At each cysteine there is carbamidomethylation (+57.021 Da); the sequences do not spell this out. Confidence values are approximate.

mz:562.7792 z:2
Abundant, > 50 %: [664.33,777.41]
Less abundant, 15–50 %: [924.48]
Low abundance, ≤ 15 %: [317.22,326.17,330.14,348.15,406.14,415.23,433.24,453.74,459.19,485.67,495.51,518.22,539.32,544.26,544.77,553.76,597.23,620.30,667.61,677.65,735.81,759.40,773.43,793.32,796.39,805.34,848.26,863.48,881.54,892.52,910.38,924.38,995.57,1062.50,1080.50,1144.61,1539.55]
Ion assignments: 317.22 (y3), 664.33 (y6), 777.41 (y7), 924.48 (y8), 348.15 (b3), 759.40 (y7-H2O), 453.74 (y8-H2O 2+), 330.14 (b3-H2O), 433.24 (AFIT internal)
Shortlist:
- EAFITMDGLK, strong
Elemental formula: C50H81N11O16S
Calculated mass: 1123.5583 Da
Error: -12.9 ppm
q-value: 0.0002
Stretches of unproven order: E1-A2, T5-D7, G8-K10

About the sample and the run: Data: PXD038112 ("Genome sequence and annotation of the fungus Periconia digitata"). The sample was sourced from Periconia digitata. Conditions of this sample: strain: Y3 (CNCM I-4278); material: mycelium. The peptides come from proteins digested with trypsin. The peptides were measured on timsTOF Pro.